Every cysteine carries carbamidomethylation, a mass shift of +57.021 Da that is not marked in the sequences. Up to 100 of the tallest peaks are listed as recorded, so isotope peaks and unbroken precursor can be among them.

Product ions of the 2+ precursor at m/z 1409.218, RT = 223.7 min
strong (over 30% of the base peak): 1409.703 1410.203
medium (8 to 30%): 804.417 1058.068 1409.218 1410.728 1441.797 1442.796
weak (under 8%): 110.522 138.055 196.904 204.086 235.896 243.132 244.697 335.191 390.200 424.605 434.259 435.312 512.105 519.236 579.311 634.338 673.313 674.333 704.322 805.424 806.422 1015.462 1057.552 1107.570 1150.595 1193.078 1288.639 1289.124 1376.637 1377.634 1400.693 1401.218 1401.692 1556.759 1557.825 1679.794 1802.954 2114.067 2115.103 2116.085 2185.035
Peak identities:
| m/z | ion |
|---|---|
| 1409.22 | precursor++ |
| 1441.80 | y13 |
| 1442.80 | y13 isotope |
| 673.31 | internal PVDFVD |
| 634.34 | y6 |
| 1057.55 | y19++ |
| 704.32 | b6 |
| 1400.69 | precursor-NH3++ |
| 335.19 | y3 |
| 1802.95 | y16 |
| 1376.64 | b12 |
| 434.26 | y4 |
| 1015.46 | b9 |
| 243.13 | b2 |
| 390.20 | b3 |
Call: IEFEGQPVDFVDPNKQNLIAEVSTK
Match confidence: 90%
Modifications: none
Monoisotopic mass: 2816.4232 Da
Share of listed intensity explained: 28%
Taxon: Homo sapiens
Neutral mass: 2816.421 Da

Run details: The biological source of the sample is Homo sapiens. Recorded for this sample: fraction: 07. Digestion of the proteins employed trypsin. Note that fragmentation was by HCD.